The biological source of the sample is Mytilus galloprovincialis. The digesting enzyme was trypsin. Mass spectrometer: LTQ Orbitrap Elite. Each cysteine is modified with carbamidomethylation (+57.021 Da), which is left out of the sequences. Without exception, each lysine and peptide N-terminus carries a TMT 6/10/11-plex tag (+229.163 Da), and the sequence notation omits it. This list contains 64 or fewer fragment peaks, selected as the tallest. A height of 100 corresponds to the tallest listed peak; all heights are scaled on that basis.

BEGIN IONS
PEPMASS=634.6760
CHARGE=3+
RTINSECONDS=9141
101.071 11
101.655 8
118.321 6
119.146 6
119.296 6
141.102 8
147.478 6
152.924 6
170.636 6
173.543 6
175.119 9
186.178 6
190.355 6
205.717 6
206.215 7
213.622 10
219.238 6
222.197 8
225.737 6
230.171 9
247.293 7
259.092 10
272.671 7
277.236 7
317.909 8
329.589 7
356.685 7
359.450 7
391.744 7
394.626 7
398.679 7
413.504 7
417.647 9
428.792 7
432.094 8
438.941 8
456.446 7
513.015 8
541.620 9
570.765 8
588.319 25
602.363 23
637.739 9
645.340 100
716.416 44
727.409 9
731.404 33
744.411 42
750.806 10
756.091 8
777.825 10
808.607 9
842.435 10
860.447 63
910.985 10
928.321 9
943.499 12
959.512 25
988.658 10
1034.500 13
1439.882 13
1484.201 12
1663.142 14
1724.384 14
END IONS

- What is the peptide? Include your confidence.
  GVSN[Deamidated]GVQAVEEITNVR (0.95)

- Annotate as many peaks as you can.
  {"101.071": "immonium Q", "175.119": "y_1", "230.171": "whole tag", "259.092": "int EE", "588.319": "b_4", "602.363": "y_5", "645.340": "b_5", "716.416": "a_6", "731.404": "y_6", "744.411": "b_6", "842.435": "y_7-H2O", "860.447": "y_7", "943.499": "b_8", "959.512": "y_8"}

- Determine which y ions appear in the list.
  y1, y5, y6, y7 and y8.

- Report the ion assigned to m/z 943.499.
  The peak at m/z 943.499 comes from b_8, that is, the first 8 residues (GVSNGVQA), charge 1+.

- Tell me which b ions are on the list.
  b4, b5, b6 and b8.

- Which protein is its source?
  Na(+)/H(+) exchange regulatory cofactor NHE-RF1 (MGAL_10B090183, A0A8B6EU84), residues 307 to 322.